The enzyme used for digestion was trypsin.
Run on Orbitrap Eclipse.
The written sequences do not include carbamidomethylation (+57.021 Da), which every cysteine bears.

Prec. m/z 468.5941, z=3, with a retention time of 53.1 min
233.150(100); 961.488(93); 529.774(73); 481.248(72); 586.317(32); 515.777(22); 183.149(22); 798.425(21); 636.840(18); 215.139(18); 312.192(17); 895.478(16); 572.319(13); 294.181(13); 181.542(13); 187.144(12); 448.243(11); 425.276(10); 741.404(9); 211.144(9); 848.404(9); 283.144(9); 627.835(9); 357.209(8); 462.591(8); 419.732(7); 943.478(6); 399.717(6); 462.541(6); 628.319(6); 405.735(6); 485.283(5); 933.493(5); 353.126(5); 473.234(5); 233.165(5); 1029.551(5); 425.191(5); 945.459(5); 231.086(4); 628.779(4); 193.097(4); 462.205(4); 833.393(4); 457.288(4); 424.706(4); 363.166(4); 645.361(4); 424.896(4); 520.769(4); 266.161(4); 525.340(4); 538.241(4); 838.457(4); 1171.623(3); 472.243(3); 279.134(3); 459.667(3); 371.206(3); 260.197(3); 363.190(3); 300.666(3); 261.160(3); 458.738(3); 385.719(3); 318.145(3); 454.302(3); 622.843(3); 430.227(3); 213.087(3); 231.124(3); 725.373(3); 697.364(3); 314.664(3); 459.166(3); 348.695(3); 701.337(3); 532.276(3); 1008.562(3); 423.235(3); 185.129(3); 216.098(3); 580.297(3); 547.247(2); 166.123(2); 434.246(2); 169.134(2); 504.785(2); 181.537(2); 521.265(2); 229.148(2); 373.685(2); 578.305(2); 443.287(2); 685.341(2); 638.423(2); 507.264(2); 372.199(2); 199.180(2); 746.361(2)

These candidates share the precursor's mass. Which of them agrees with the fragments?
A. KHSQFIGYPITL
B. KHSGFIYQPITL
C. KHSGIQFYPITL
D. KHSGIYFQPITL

Selected: A, KHSQFIGYPITL. Counting the matched b and y ions gives 15 for A, 9 for B, 11 for C and 9 for D.

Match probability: 0.90
Not ruled out: KHSQFLGYPITL (confidence 0.10)
Peaks accounted for, assuming the first:
internal-PI-CO	183.15
internal-PI	211.14
y2-H2O	215.14
internal-SQ	216.10
y2	233.15
internal-FI-CO	233.17
internal-FI	261.16
b2	266.16
internal-PIT-H2O	294.18
internal-PIT	312.19
b5++	314.66
internal-GYP	318.15
internal-SQF	363.17
b6++	371.21
b7++	399.72
y4-H2O	425.28
y4	443.29
precursor-H2O+++	462.59
b8-H2O++	472.24
b4	481.25
b9-H2O++	520.77
b9-NH3++	521.27
b9++	529.77
b10++	586.32
b11-H2O++	627.84
b5	628.32
b11++	636.84
y6-H2O	645.36
b6	741.40
b7	798.43
a8	933.49
b8-H2O	943.48
b8	961.49
b10	1171.62